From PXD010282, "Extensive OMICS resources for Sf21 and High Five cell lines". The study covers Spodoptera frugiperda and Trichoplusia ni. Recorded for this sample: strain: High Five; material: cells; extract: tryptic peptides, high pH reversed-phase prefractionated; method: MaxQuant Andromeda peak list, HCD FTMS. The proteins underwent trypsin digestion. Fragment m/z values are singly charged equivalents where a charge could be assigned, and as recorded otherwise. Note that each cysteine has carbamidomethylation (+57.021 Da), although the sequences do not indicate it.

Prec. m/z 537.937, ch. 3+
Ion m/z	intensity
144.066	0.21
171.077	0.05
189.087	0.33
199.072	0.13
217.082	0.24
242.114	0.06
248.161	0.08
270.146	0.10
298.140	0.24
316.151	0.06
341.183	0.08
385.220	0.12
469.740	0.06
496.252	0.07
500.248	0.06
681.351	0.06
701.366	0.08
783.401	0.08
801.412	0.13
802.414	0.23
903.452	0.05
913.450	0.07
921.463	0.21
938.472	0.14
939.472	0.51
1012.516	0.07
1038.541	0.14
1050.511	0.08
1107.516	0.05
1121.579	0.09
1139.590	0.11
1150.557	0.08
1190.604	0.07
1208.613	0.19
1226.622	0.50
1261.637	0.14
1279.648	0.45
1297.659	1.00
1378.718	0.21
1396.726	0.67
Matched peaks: 189.087: a(2), 217.082: b(2), 298.140: b(3)-18, 938.472: y(8), 801.412: y(7), 199.072: b(2)-18, 385.220: y(3), 248.161: y(2), 783.401: y(7)-18, 242.114: y(4)-17(2+), 500.248: y(4), 316.151: b(3), 469.740: y(8)(2+)
Possible sequences:
1. DTVASTVHTTVDHTK [0.99]
PTMs: none
Calculated mass: 1610.7900 Da
Matched intensity: 24%
Cleavages seen: 7 of 14
Protein match: Perilipin-4-like isoform X1 (LOC113502218, A0A7E5WFK9)
Protein's organism: Trichoplusia ni
Measured neutral mass: 1610.789 Da
Residues whose order the peaks leave open: D1-T2, A4-V7, T9-V11, T14-K15